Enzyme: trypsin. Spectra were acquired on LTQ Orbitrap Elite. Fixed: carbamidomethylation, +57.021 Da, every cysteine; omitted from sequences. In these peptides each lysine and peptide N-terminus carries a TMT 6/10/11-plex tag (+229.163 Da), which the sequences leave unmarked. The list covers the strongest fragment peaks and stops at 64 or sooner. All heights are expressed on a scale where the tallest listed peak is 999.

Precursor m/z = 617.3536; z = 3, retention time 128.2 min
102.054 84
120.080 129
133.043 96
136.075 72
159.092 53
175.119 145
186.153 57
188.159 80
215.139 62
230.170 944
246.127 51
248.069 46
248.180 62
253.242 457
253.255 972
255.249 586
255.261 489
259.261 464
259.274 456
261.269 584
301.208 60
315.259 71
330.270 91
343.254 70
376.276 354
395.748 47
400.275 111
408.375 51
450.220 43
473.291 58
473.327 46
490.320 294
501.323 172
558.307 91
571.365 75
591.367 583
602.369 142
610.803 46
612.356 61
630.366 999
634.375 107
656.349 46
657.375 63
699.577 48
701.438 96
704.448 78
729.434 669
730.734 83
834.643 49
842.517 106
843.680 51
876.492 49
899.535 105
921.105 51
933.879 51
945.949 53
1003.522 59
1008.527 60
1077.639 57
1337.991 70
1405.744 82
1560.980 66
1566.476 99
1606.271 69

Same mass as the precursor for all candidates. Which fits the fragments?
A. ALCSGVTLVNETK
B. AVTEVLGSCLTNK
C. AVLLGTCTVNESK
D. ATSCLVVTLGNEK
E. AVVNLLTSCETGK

Final answer: B, AVTEVLGSCLTNK. b and y ions with a match: 2 for A, 12 for B, 3 for C, 2 for D and 3 for E.

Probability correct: 0.99
Peaks accounted for:
ion	m/z
b4	630.366
cleaved tag	230.170
b5	729.434
y3	591.367
y1	376.276
y2	490.320
b3	501.323
a4	602.369
b2	400.275
b6	842.517
b7	899.535
a5	701.438
imm. C(cam)	133.043
imm. E	102.054
y4	704.448
b4-H2O	612.356
b1	301.208
y7	1008.527
y2-NH3	473.291
a3	473.327